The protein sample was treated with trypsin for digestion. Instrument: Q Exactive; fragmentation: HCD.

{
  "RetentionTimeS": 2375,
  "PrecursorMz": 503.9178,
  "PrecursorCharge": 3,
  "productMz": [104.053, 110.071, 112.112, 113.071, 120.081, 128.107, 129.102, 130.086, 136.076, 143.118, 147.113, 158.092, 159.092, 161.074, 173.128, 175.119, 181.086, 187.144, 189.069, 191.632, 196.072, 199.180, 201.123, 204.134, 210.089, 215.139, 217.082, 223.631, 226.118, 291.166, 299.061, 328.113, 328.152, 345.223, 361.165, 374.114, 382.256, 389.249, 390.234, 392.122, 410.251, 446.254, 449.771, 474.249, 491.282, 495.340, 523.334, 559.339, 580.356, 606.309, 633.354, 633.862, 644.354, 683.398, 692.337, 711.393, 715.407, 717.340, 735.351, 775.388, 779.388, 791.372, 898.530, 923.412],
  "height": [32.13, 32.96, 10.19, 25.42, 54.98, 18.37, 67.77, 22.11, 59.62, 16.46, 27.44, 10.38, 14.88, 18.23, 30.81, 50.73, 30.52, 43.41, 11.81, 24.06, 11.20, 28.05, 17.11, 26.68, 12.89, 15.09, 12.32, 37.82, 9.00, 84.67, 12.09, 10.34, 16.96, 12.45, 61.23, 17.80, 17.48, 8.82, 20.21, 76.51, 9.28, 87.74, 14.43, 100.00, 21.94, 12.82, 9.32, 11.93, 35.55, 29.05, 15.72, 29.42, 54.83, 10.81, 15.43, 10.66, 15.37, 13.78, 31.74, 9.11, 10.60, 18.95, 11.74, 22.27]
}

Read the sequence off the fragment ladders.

The precursor sits at m/z 503.9178 with charge 3+, so the neutral mass is 1508.732 Da.

y series from the C-terminal end, starting value H2O + H+ (19.018):
y1 147.113: +128.095 = K
y2 204.134: +57.021 = G
y3 291.166: +87.032 = S
y4 390.234: +99.068 = V
y5 491.282: +101.048 = T
y6 606.309: +115.027 = D
y7 735.351: +129.042 = E
y9 923.412: +188.061 = a gap that could be G + M, or S + T
Going from the last y ion to the whole peptide (MH+): 586.33 = an unresolved gap

Take a proton (1.007) as the start and read the b series from the N-terminus:
b(n) 361.165: +360.158 = an unresolved gap
b(n) 474.249: +113.084 = L/I
b(n) 644.354: +170.105 = a gap that could be A + V, or G + L/I
b(n) 775.388: +131.034 = M

b 474.249 plus y 923.412 differs from the neutral mass plus two protons by 113.09 = L/I
b 644.354 plus y 923.412 differs from the neutral mass plus two protons by 57.02 = G

These singly charged ions give only part of the sequence: <360.158>LLGMEDTVSGK. Mass does not tell L from I, so L stands for either.

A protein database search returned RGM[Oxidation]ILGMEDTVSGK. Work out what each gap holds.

Gap 360.158 -> RGM[Oxidation] (360.158)
Calculated mass 1508.733 Da; observed 1508.732 Da.

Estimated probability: 99%
Peak annotations: 147.11 [y1]; 204.13 [y2]; 291.17 [y3]; 390.23 [y4]; 491.28 [y5]; 606.31 [y6]; 735.35 [y7]; 923.41 [y9]; 361.17 [b3]; 181.09 [b3^2]; 474.25 [b4]; 644.35 [b6]; 775.39 [b7]; 129.10 [y1-H2O]; 130.09 [y1-NH3]; 717.34 [y7-H2O]; 410.25 [b4-CH4SO]; 523.33 [b5-CH4SO]; 580.36 [b6-CH4SO]; 711.39 [b7-CH4SO]; 446.25 [a4]; 104.05 [Imm-M]